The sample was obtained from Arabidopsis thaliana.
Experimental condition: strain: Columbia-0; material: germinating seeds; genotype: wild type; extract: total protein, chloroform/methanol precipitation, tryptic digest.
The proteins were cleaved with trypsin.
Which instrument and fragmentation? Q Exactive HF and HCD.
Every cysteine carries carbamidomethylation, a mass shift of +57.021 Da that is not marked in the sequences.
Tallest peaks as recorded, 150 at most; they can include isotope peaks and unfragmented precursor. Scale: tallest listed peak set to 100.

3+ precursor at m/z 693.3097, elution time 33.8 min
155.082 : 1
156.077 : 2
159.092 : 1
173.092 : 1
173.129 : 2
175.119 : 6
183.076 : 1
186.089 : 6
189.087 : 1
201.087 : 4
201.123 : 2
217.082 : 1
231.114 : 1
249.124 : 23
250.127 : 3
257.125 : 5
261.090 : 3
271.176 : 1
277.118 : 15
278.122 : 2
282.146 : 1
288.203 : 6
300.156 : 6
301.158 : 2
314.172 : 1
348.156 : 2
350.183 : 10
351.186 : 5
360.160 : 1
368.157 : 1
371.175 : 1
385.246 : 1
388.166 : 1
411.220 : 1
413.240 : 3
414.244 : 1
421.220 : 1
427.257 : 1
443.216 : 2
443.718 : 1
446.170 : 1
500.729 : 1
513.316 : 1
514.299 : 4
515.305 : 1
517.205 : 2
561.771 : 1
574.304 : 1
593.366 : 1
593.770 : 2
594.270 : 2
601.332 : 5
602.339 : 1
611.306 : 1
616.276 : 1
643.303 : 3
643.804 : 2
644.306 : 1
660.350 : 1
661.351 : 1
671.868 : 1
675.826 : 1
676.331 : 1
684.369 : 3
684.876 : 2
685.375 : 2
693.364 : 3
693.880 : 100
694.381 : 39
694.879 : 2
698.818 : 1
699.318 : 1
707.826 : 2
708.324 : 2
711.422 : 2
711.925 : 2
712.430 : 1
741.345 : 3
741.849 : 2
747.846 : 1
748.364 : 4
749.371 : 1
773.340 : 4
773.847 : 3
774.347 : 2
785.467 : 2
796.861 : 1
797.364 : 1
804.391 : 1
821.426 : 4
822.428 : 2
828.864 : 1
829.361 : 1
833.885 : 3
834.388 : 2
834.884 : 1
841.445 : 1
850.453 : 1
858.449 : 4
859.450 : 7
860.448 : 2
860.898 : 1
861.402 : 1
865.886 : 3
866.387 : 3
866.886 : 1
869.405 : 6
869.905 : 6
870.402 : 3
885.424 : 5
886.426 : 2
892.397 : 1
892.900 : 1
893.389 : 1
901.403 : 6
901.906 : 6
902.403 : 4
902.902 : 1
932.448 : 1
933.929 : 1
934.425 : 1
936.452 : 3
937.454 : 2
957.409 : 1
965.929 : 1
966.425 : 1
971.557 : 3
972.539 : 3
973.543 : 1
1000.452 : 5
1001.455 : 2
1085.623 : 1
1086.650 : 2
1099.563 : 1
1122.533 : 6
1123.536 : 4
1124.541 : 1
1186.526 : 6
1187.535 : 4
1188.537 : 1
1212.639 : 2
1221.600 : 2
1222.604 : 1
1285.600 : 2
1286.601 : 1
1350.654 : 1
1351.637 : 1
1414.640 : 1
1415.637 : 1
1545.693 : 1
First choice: FEAGQMEVWDHM(ox)SPELR, 99%
Modifications: oxidation on M12
Molecular formula: C90H132N24O29S2
Calculated mass: 2076.9033 Da
Bond coverage: 14 of 16
Order taken from the database: G4-Q5, P14-E15
Annotation: 175.119 y1, 288.203 y2, 514.299 y4, 601.332 y5, 748.364 y6, 885.424 y7, 443.216 y7^2, 1000.452 y8, 500.729 y8^2, 1186.526 y9, 593.770 y9^2, 1285.600 y10, 643.303 y10^2, 1414.640 y11, 707.826 y11^2, 1545.693 y12, 773.340 y12^2, 865.886 y14^2, 901.403 y15^2, 965.929 y16^2, 277.118 b2, 348.156 b3, 892.397 b8, 271.176 y2-NH3, 684.369 y6-CH4SO, 821.426 y7-CH4SO, 411.220 y7-CH4SO^2, 936.452 y8-CH4SO, 1122.533 y9-CH4SO, 561.771 y9-CH4SO^2, 1221.600 y10-CH4SO, 611.306 y10-CH4SO^2, 675.826 y11-CH4SO^2, 698.818 y11-H2O^2, 699.318 y11-NH3^2, 741.345 y12-CH4SO^2, 828.864 y13-NH3^2, 833.885 y14-CH4SO^2, 869.405 y15-CH4SO^2, 933.929 y16-CH4SO^2, 957.409 y16-NH3^2, 249.124 a2, 173.092 int. EA-CO, 183.076 int. EA-H2O, 186.089 int. GQ, 201.087 int. EA, 257.125 int. AGQ, 261.090 int. ME, 360.160 int. MEV, 388.166 int. AGQM, 446.170 int. GQME, 159.092 Imm-W, 250.127 a2 iso1, 278.122 b2 iso1, 443.718 y7^2 iso1, 515.305 y4 iso1, 594.270 y9^2 iso1, 602.339 y5 iso1, 643.804 y10^2 iso1, 644.306 y10^2 iso2, 676.331 y11-CH4SO^2 iso1, 685.375 y6-CH4SO iso1, 708.324 y11^2 iso1, 741.849 y12-CH4SO^2 iso1, 749.371 y6 iso1, 773.847 y12^2 iso1, 774.347 y12^2 iso2, 822.428 y7-CH4SO iso1, 829.361 y13-NH3^2 iso1, 834.388 y14-CH4SO^2 iso1, 834.884 y14-CH4SO^2 iso2, 866.387 y14^2 iso1, 866.886 y14^2 iso2, 869.905 y15-CH4SO^2 iso1, 870.402 y15-CH4SO^2 iso2, 886.426 y7 iso1, 901.906 y15^2 iso1, 902.403 y15^2 iso2, 902.902 y15^2 iso3, 934.425 y16-CH4SO^2 iso1, 937.454 y8-CH4SO iso1, 966.425 y16^2 iso1, 1001.455 y8 iso1, 1123.536 y9-CH4SO iso1, 1124.541 y9-CH4SO iso2, 1187.535 y9 iso1, 1188.537 y9 iso2, 1222.604 y10-CH4SO iso1, 1286.601 y10 iso1, 1415.637 y11 iso1